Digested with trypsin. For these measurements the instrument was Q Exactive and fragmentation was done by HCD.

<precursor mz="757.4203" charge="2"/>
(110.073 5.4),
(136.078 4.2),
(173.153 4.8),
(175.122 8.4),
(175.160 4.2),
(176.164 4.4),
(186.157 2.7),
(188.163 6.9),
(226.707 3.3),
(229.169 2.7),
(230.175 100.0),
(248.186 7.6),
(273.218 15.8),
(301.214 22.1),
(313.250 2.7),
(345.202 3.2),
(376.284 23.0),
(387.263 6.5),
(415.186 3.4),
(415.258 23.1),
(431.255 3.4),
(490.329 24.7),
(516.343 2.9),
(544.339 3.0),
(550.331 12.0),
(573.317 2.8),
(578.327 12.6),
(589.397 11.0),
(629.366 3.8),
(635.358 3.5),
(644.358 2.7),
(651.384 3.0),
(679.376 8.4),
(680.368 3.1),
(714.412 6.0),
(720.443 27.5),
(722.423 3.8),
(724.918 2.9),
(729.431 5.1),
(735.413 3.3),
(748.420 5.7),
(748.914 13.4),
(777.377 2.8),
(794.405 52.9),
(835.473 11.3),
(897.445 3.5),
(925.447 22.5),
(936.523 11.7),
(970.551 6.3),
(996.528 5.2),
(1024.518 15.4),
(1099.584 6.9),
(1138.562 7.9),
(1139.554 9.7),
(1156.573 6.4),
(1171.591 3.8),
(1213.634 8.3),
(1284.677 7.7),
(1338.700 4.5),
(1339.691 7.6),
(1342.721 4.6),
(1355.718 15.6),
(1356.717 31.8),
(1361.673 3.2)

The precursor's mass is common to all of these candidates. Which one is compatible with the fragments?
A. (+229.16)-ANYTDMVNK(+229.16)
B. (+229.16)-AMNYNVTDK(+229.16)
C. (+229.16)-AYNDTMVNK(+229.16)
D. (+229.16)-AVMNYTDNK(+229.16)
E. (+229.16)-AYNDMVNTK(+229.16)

Option: A; peptide: (+229.16)-ANYTDMVNK(+229.16). Matched b and y ions: 16 for A, 4 for B, 12 for C, 6 for D and 6 for E.

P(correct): 99%
Explained peaks:
imm Y	136.078
intact tag	230.175
a1	273.218
b1	301.214
y1	376.284
a2	387.263
b2	415.258
y2	490.329
a3	550.331
b3	578.327
y3	589.397
a4	651.384
b4	679.376
b4 M+1	680.368
y4	720.443
precursor-H2O++	748.420
precursor-NH3++	748.914
b5-NH3	777.377
b5	794.405
y5	835.473
a6	897.445
b6	925.447
y6	936.523
a7	996.528
b7	1024.518
y7	1099.584
b8	1138.562
b8 M+1	1139.554
y8	1213.634